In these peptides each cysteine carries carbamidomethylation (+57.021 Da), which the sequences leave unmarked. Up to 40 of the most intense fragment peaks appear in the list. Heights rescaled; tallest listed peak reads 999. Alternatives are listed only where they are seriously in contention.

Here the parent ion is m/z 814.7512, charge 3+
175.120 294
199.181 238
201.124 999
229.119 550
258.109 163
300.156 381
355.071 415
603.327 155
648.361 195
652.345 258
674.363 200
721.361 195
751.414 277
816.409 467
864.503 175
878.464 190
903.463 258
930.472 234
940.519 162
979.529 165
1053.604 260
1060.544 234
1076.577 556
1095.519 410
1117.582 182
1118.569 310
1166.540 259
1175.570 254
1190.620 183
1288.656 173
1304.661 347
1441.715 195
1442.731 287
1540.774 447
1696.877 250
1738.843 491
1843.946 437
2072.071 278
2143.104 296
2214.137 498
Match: DIAADLFGVVHNNPDIVTNVYR (prob. 99%)
Calculated mass: 2441.2339 Da; Matched intensity: 56%; Bonds covered: 15 of 21; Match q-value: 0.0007; Order taken from the database: D1-I2, D5-L6, G8-V9, T18-Y21
What each peak is:
175.120 294 y1
199.181 238 ?
201.124 999 a2
229.119 550 b2
258.109 163 int AAD
300.156 381 b3
355.071 415 ?
603.327 155 ?
648.361 195 ?
652.345 258 y5
674.363 200 ?
721.361 195 y12++
751.414 277 y6
816.409 467 ?
864.503 175 y7
878.464 190 ?
903.463 258 ?
930.472 234 ?
940.519 162 ?
979.529 165 y8
1053.604 260 ?
1060.544 234 ?
1076.577 556 y9
1095.519 410 ?
1117.582 182 ?
1118.569 310 ?
1166.540 259 ?
1175.570 254 ?
1190.620 183 y10
1288.656 173 ?
1304.661 347 y11
1441.715 195 y12
1442.731 287 ?
1540.774 447 y13
1696.877 250 y15
1738.843 491 ?
1843.946 437 y16
2072.071 278 y18
2143.104 296 y19
2214.137 498 y20

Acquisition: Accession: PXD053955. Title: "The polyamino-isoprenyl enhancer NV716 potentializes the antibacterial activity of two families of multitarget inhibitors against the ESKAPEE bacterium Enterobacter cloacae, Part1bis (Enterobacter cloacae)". The sample comes from Enterobacter cloacae. Recorded for this sample: strain: ATCC 23355; material: cell lysate; extract: streptavidin enrichment of click-labelled proteins. Proteins were digested with trypsin. Instrument: Q Exactive Plus. The software merged each recognised isotope cluster into one peak at charge 1.